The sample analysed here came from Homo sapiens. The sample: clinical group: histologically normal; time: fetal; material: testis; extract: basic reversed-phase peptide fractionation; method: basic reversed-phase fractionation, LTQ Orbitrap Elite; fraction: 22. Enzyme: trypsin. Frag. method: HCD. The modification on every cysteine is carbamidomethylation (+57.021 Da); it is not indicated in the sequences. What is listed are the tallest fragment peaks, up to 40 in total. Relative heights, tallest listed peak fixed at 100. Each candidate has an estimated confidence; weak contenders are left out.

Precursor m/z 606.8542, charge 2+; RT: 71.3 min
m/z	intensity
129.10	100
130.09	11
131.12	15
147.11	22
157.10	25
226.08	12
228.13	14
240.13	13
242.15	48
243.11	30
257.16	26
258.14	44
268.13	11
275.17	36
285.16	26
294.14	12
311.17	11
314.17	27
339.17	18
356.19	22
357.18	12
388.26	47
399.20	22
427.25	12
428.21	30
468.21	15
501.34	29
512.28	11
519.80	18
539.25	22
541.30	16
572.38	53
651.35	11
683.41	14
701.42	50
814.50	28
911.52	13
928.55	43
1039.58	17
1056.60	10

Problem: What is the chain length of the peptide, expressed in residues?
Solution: The peptide is 10 residues long.

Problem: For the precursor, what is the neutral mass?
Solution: Mass (neutral) 1211.694 Da, computed as (m/z − 1.00728) × 2.

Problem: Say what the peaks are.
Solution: 129.10: a1, 130.09: y1-NH3, 147.11: y1, 157.10: b1, 228.13: int(NL), 242.15: int(LQ), 243.11: int(QN), 257.16: a2, 258.14: y2-NH3, 268.13: b2-NH3, 275.17: y2, 285.16: b2, 314.17: int(LEA), 339.17: int(NLE-H2O), 356.19: int(QNL), 357.18: int(NLE), 388.26: y3, 399.20: b3, 427.25: int(LEAL), 428.21: int(NLEA), 501.34: y4, 512.28: b4, 519.80: y9-H2O++, 572.38: y5, 683.41: y6-H2O, 701.42: y6, 814.50: y7, 911.52: y8-NH3, 928.55: y8, 1039.58: y9-NH3, 1056.60: y9

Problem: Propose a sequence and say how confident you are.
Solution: [+43.0058]-IQNLEALLQK
Estimated probability: 99%
Not ruled out: nothing close

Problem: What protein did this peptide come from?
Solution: Early endosome antigen 1 (EEA1, Q15075), residues 525 to 534.

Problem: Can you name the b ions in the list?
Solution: b1, b2, b3 and b4.

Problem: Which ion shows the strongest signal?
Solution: m/z 129.10 corresponds to a1, i.e. the first residue (I), charge 1+, minus CO.

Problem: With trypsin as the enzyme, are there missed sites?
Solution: No missed cleavages.